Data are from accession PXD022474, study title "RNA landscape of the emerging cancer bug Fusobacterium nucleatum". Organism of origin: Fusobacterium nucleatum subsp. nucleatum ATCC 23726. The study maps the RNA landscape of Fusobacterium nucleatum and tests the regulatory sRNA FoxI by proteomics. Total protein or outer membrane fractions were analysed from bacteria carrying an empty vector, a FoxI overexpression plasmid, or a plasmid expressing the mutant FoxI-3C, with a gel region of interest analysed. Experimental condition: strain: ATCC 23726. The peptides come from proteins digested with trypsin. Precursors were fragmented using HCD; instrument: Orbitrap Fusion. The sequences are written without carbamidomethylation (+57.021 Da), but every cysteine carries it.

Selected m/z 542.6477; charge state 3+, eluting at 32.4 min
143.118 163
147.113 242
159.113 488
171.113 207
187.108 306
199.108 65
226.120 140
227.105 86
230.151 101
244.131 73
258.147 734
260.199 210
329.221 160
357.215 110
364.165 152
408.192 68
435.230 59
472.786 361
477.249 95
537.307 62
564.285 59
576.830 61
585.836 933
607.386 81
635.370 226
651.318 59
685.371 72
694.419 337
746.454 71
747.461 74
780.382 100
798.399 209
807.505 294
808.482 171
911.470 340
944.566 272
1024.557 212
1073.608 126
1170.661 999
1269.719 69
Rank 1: VSGIVPEHLSSFLLK
Match confidence: 0.99
Precursor error: +1.5 ppm | Cleavages seen: 11 of 14 | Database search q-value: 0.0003 | Protein: UDP-N-acetylglucosamine 1-carboxyvinyltransferase (murA, Q8RIQ1) | Species: Fusobacterium nucleatum | Residues the ladder does not order: V1-S2, S11-L13
Interpreted peaks:
143.118: int. GI-CO
147.113: y1
159.113: a2
171.113: int. GI
187.108: b2
199.108: int. PE-CO
226.120: b3-H2O
227.105: int. PE
244.131: b3
258.147: int. SGI
260.199: y2
329.221: a4
357.215: b4
364.165: int. PEH
435.230: int. LSSF
472.786: y8²⁺
477.249: int. PEHL
537.307: y9²⁺
564.285: int. PEHLS
576.830: y10-H2O²⁺
585.836: y10²⁺
607.386: y5
635.370: y11²⁺
651.318: int. PEHLSS
694.419: y6
807.505: y7
944.566: y8
1073.608: y9
1170.661: y10
1269.719: y11